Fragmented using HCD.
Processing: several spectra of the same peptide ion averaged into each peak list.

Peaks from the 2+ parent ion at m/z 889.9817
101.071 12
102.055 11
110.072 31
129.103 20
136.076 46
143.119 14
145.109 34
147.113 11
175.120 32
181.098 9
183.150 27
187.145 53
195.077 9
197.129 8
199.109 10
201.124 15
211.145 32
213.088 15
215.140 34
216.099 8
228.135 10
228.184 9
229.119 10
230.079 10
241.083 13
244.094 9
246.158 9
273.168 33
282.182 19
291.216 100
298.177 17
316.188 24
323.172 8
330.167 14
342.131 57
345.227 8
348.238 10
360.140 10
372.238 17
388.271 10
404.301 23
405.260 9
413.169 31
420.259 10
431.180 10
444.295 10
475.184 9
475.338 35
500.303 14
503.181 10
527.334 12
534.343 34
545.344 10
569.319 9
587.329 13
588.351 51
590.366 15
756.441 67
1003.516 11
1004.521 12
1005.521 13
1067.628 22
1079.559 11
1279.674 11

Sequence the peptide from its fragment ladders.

The precursor at m/z 889.9817, charge 2+, has a neutral mass of 1777.949 Da.

y series | from C-terminus | start H2O + H+ (19.018):
y1 291.216: +272.198 = K(+144.10)
y2 404.301: +113.085 = L/I
y3 475.338: +71.037 = A
y4 590.366: +115.028 = D
y? 1079.559: +489.193 = a gap of unknown composition
y? 1279.674: +200.115 = possibly L/I + S, or T + V
From the last y ion to the intact peptide (MH+): 499.28 = a gap of unknown composition

In the b series, reading runs from the N-terminus and begins at a proton (1.007):
b1 273.168: +272.161 = Q with the terminal +144.10
b2 372.238: +99.070 = V
b4 587.329: +215.091 = possibly N + T, or Q + S

The complement of y 1279.674 lies 128.05 from b 372.238: Q
The complement of y 1279.674 lies 87.04 from b 587.329: S
The complement of y 1079.559 lies 113.08 from b 587.329: L/I

Combined: [iTRAQ4plex]-QVQSL<gap 489.193>DALK[iTRAQ4plex]. These steps give only the mass of each gap. Leu and Ile weigh the same, so both are written L.

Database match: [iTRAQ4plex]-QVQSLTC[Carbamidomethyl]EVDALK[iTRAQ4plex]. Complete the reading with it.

489.193 Da is TC[Carbamidomethyl]EV, whose residues add up to 489.189.
Total: 1777.949 Da calculated, 1777.949 Da from the precursor.

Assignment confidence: 99%
Fragment matches: imm Q (101.071), imm E (102.055), intact tag (145.109), b_1 (273.168), y_1 (291.216), b_2 (372.238), y_2 (404.301), y_3 (475.338), b_4-18 (569.319), b_4 (587.329), y_4 (590.366), y_8 (1079.559), y_10 (1279.674)